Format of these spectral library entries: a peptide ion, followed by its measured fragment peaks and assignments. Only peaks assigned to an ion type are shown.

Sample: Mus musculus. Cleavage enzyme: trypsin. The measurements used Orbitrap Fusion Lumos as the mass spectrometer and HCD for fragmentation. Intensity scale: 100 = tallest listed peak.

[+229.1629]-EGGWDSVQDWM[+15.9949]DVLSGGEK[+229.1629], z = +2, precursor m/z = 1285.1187
159.092  7 immonium W
230.170  60 cleaved tag
331.218  14 a1
359.213  23 b1
376.276  39 y1
416.235  10 b2
473.256  17 b3
562.340  17 y3
619.362  34 y4
631.341  23 a4
659.336  13 b4
688.383  6 y5-H2O
706.394  47 y5
774.362  100 b5
819.478  38 y6
833.399  7 a6
861.394  44 b6
918.546  42 y7
932.467  23 a7
960.463  31 b7
1033.572  20 y8
1060.524  7 a8
1088.521  27 b8
1116.610  23 y9-CH4SO
1203.548  91 b9
1253.119  55 p-CH4SO^2+
1302.689  31 y10-CH4SO
1361.631  19 a10
1389.628  14 b10
1417.716  13 y11-CH4SO
1472.665  7 b11-CH4SO
1545.776  11 y12-CH4SO
1587.691  27 b12-CH4SO
1686.756  9 b13-CH4SO
1731.878  12 y14-CH4SO
Confidence: secure, 99%